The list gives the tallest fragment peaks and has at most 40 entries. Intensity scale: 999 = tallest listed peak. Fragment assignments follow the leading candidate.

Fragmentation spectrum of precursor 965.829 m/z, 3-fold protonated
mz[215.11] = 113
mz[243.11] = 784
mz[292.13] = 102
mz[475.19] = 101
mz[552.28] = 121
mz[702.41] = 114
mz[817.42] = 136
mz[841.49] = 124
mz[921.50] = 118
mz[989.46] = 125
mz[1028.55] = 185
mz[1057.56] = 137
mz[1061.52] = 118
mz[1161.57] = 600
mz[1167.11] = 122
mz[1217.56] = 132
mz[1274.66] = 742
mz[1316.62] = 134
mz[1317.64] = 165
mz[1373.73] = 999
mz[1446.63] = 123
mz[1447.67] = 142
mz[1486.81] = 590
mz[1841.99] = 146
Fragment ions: 702.41 [y6]; 1161.57 [y10]; 1274.66 [y11 +L]; 1373.73 [y12 +V]; 1486.81 [y13 +I]; 1028.55 [y20++]; 243.11 [b3 +NGA]; 215.11 [a3]; 292.13 [internal GAY]
Possible peptides:
* NGAYASYLSGAGPTVIVLTDQDKADQIK (confidence 90%)
Intensity explained: 68%; Measured neutral mass: 2894.465 Da; Order not fixed by the main ion series: N1-A3, Y4-L8, S9-V15, T19-D22, K23-K28

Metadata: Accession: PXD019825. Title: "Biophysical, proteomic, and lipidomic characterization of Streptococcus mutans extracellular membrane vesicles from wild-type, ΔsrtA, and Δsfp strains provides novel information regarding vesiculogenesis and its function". The analysed material came from Streptococcus mutans serotype C. Recorded for this sample: material: cytoplasmic membrane; medium: Terleckyj defined medium; genotype: sfp deletion. Proteolytic enzyme: trypsin. Acquisition instrument: Q Exactive HF.